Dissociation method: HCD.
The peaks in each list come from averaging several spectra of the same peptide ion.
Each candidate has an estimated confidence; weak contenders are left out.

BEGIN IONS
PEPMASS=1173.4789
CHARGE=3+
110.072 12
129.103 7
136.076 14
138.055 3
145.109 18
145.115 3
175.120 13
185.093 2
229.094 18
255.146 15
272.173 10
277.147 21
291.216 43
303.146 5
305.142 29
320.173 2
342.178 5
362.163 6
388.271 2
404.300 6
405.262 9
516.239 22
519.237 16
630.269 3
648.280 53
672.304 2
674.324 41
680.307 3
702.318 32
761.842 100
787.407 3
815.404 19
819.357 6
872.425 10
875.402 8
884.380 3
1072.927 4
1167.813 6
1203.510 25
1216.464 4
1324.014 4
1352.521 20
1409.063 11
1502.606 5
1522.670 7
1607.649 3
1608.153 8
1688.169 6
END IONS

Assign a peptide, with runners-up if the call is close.
1. (+144.10)-C(+57.02)GPGWLGSQC(+57.02)EC(+57.02)SEEDYRPSQQDEC(+57.02)SPR	99%

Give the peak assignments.
imm Y (136.076) | whole tag (145.109) | y1 (175.120) | PS internal (185.093) | y2-NH3 (255.146) | y2 (272.173) | a1 (277.147) | b1 (305.142) | YR internal (320.173) | y3-NH3 (342.178) | b2 (362.163) | b4 (516.239) | y4 (519.237) | y5-H2O (630.269) | y5 (648.280) | a5 (674.324) | y11++ (680.307) | b5 (702.318) | y12++ (761.842) | a6 (787.407) | b6 (815.404) | y13++ (819.357) | b7 (872.425) | prec-NH3+++ (1167.813) | y10 (1203.510) | y19++ (1216.464) | y21++ (1324.014) | y22++ (1352.521) | y23++ (1409.063) | y12 (1522.670) | y27++ (1607.649) | y27++ iso1 (1608.153)

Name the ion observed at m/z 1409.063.
The peak at m/z 1409.063 belongs to y23++, i.e. the last 23 residues (LGSQCECSEEDYRPSQQDECSPR), charge 2+.

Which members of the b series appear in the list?
b1, b2, b4, b5, b6 and b7.

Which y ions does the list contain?
y1, y2, y4, y5, y10, y11, y12, y13, y19, y21, y22, y23 and y27.